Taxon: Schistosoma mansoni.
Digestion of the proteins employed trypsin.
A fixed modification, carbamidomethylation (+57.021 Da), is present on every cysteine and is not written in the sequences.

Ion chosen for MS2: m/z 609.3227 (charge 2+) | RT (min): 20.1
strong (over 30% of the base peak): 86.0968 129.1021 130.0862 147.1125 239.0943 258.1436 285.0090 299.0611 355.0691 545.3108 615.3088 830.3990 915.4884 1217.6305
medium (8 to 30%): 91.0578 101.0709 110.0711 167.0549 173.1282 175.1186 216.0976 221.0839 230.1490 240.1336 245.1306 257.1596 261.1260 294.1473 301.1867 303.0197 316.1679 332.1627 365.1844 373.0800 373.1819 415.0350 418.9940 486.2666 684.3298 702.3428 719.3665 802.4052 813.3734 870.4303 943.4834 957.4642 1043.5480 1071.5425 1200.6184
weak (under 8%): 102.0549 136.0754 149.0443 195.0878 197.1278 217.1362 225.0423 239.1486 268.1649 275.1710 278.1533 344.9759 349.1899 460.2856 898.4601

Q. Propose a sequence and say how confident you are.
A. RSEIESQIQK
Certainty: 90%

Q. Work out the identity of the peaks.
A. 147.1125 y1, 275.1710 y2, 373.1819 b3, 486.2666 b4, 615.3088 b5, 702.3428 b6, 830.3990 b7, 943.4834 b8, 1071.5425 b9, 129.1021 y1-18, 130.0862 y1-17, 257.1596 y2-18, 258.1436 y2-17, 684.3298 b6-18, 813.3734 b7-17, 802.4052 a7, 915.4884 a8, 1043.5480 a9, 86.0968 imm. L/I, 101.0709 imm. Q, 102.0549 imm. E